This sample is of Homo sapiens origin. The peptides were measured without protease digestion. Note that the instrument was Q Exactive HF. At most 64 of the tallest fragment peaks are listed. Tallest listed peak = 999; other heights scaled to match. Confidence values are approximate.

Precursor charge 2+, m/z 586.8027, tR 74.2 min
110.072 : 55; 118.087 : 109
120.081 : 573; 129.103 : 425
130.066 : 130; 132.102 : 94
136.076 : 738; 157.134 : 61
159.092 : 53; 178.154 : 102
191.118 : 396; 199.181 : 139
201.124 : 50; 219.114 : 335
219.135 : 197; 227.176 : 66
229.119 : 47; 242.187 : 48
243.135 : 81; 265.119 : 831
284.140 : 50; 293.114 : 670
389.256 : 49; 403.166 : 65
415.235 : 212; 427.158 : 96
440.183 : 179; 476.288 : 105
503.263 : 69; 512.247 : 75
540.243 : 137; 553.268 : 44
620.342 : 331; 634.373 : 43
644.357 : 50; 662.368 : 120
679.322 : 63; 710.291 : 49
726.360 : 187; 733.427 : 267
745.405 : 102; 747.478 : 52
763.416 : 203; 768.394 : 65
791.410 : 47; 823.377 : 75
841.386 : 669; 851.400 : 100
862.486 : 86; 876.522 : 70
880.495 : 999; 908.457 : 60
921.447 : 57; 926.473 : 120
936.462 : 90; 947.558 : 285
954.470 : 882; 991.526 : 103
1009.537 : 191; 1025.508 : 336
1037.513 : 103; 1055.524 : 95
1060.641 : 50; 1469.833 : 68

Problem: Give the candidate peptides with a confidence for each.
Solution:
- YEFLKSWTV - 0.99

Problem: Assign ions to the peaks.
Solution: 118.087 = y1, 120.081 = imm. F, 136.076 = imm. Y, 159.092 = imm. W, 201.124 = y2-H2O, 219.135 = y2, 242.187 = internal LK, 265.119 = a2, 293.114 = b2, 389.256 = internal FLK, 440.183 = b3, 476.288 = internal FLKS, 503.263 = internal KSWT, 553.268 = b4, 620.342 = y5, 733.427 = y6, 768.394 = b6, 862.486 = y7-H2O, 880.495 = y7, 936.462 = b7-H2O, 954.470 = b7, 991.526 = y8-H2O, 1009.537 = y8, 1037.513 = b8-H2O, 1055.524 = b8

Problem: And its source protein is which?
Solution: Serine/threonine-protein kinase 4 (STK4, Q13043), residues 433 to 441.

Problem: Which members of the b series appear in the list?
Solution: b2, b3, b4, b6, b7 and b8.

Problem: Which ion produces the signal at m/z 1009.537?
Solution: The ion at m/z 1009.537 is y8, corresponding to the last 8 residues (EFLKSWTV), charge 1+.